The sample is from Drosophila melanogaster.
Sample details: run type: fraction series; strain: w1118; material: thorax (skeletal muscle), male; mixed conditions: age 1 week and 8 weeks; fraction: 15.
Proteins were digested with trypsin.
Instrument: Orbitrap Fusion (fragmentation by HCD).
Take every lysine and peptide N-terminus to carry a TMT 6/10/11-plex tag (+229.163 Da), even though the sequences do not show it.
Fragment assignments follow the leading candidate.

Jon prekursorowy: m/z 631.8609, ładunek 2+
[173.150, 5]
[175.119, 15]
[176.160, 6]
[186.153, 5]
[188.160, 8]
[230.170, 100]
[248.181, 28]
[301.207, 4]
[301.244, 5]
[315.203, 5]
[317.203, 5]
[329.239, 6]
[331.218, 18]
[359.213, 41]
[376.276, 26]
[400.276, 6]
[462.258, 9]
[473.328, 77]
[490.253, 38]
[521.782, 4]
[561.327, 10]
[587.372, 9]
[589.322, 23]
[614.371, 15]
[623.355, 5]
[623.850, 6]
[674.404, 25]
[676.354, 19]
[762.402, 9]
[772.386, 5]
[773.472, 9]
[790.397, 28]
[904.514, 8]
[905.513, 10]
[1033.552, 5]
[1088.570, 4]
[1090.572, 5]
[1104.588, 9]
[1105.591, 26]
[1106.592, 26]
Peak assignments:
mz,ion
376.276,y1 +K
473.328,y2 +P
587.372,y3 +N
674.404,y4 +S
773.472,y5 +V
904.514,y6 +M
359.213,b1 +E
490.253,b2 +M
589.322,b3 +V
676.354,b4 +S
790.397,b5 +N
772.386,b5-18
331.218,a1
462.258,a2
561.327,a3
762.402,a5
623.355,p-17(2+)
230.170,intact tag
Top candidate: EMVSNPK
Certainty: 99%
Close rivals: none in contention
Molecular formula: C49[13C]8H97N11[15N]2O16S; Share of listed intensity explained: 69%; Cleavages seen: 6 of 6; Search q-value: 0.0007; Protein's organism: Drosophila melanogaster; Measured neutral mass: 1261.707 Da; Stretches of unproven order: none